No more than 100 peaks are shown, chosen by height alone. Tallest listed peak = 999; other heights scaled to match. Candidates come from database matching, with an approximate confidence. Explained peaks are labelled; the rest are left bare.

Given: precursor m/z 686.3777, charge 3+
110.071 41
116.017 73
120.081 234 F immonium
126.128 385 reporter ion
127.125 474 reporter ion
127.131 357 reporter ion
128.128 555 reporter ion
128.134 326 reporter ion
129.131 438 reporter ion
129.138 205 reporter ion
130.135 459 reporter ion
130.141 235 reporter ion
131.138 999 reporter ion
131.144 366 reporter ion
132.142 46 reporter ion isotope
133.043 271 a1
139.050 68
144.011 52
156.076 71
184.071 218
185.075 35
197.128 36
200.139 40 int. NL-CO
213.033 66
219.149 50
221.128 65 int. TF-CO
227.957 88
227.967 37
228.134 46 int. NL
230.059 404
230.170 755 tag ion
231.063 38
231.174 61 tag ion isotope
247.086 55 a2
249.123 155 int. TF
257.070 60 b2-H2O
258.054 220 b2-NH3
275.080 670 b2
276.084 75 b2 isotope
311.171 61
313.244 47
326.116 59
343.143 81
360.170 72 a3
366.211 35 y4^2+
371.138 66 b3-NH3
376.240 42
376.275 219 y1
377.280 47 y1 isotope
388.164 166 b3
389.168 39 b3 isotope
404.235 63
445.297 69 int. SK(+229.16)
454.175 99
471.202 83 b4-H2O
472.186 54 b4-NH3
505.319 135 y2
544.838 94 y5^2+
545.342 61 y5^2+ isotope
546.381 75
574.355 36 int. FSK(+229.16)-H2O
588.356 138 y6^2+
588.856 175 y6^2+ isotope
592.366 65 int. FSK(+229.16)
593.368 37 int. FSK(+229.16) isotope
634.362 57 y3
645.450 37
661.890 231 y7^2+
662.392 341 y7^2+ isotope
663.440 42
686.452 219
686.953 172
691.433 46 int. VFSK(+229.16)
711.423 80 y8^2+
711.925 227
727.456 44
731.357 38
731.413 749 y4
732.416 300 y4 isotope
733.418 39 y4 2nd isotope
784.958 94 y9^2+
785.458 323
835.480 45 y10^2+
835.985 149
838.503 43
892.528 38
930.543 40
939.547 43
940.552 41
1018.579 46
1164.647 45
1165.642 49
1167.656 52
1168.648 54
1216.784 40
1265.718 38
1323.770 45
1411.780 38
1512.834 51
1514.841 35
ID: C(+57.02)NLTFVFSK(+229.16)PEEK(+229.16)
Confidence in the match: 0.99
Elemental formula: C88[13C]8H151N19[15N]2O26S; Monoisotopic mass: 2056.1069 Da; Share of listed intensity explained: 75%; Cleavages seen: 11 of 12; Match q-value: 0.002; Organism: Drosophila melanogaster; Neutral mass: 2056.111 Da; Order taken from the database: C1-N2

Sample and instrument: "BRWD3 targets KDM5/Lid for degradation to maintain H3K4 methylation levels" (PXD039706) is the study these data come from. Source organism: Drosophila melanogaster. Experimental condition: material: embryos; time: 18-24 h after egg laying; extract: anti-HA immunoprecipitation; mixed conditions: BRWD3-HA IP and Oregon-R control IP, 3 replicates each. Enzymatic digestion was performed using trypsin. Instrument: Orbitrap Fusion; fragmentation: HCD.